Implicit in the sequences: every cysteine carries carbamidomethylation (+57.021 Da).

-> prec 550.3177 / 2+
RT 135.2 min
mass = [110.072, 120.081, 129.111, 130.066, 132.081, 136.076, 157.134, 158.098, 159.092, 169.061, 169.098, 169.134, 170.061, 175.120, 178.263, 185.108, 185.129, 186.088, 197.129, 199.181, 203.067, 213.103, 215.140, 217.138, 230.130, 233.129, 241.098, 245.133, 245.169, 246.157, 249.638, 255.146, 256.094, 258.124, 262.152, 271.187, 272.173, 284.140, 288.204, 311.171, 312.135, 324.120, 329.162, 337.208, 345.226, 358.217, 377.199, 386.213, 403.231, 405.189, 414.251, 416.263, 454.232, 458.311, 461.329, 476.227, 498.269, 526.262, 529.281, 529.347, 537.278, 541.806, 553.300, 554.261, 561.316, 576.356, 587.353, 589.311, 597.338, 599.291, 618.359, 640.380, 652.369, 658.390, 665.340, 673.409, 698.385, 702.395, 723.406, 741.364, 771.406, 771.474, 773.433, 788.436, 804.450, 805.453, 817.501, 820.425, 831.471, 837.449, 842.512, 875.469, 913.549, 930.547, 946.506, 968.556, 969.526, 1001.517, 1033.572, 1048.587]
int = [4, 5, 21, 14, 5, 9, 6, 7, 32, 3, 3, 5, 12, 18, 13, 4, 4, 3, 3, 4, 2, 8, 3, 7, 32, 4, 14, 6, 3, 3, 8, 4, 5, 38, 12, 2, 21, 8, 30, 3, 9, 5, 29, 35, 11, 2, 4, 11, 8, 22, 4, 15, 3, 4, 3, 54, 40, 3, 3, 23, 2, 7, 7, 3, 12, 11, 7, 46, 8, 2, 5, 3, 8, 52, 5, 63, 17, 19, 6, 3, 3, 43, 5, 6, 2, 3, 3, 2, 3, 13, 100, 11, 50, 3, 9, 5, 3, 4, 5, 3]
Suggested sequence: WAAIEIAGIR - near certain, 99%
Monoisotopic mass: 1098.6186 Da | Matched intensity: 39% | Backbone bonds with an ion: 9 of 9 | Protein's organism: Rhizobium etli | Neutral mass: 1098.621 Da
Marked peaks:
842.512,y8
658.390,y6
913.549,y9
771.474,y7
258.124,b2
230.130,a2
159.092,imm. W
288.204,y2
329.162,b3
529.347,y5
175.120,y1
416.263,y4
345.226,y3
541.806,parent-NH3²⁺
640.380,y6-H2O

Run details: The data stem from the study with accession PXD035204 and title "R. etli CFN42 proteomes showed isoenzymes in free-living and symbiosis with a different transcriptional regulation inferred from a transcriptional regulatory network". Sample organism: Rhizobium etli CFN 42. Sample details: strain: CFN42; material: free-living cells; setting: free-living culture; time: 6 h growth; medium: minimal medium with ammonium chloride and succinate. The peptides result from digestion with trypsin. Acquisition: HCD on LTQ.